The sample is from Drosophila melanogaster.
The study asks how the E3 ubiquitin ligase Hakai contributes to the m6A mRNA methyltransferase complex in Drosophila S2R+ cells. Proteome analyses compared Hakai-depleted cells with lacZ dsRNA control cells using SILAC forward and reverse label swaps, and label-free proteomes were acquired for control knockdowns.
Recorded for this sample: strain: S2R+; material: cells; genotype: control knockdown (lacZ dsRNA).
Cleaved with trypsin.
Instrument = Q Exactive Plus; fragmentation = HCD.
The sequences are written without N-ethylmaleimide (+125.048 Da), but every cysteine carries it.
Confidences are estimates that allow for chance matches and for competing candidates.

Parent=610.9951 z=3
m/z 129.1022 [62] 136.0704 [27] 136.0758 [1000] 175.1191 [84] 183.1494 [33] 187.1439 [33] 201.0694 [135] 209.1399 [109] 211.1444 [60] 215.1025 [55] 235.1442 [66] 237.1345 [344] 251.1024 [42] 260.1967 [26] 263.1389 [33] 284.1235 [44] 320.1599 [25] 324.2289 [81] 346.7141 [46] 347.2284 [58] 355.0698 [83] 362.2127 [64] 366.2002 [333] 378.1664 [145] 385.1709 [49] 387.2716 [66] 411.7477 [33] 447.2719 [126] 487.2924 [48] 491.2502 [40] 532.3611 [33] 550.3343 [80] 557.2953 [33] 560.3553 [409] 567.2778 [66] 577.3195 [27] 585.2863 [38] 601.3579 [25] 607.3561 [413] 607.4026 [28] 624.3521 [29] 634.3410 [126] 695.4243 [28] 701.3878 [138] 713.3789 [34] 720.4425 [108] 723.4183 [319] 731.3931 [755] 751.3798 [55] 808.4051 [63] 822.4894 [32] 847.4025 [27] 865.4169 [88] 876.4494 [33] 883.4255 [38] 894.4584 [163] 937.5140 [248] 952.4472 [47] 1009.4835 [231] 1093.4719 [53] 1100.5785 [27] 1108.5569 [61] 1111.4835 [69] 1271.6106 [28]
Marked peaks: y_2 +LK 260.20, y_3 +S 347.23, y_5 +ET 577.32, y_6 +G 634.34, y_7 +P 731.39, y_7^2 366.20, y_8 +Y 894.46, y_9 +D 1009.48, y_10 +V 1108.56, y_11 +Y 1271.61, b_2 +HV 237.13, b_4 +PI 447.27, b_5 +I 560.36, b_6 +Y 723.42, b_6^2 362.21, b_7 +V 822.49, b_7^2 411.75, b_8 +D 937.51, b_9 +Y 1100.58, y_1-18 129.10, y_7-18 713.38, y_8-18 876.45, a_2 209.14, a_5 532.36, a_6 695.42, PI-28 internal 183.15, PI internal 211.14, VD internal 215.10, YV-28 internal 235.14, YV internal 263.14, PGE internal 284.12, PII internal 324.23, YVD internal 378.17, PGET internal 385.17, PIIY internal 487.29, IYVD internal 491.25, PGETSL internal 585.29, PIIYVD internal 701.39, Imm-Y 136.08
Leading candidate: HVPIIYVDYPGETSLK (0.99)
Molecular formula: C86H131N19O25 | Precursor mass error: +3.9 ppm | Protein: Dynein heavy chain, cytoplasmic (Dhc64C, P37276)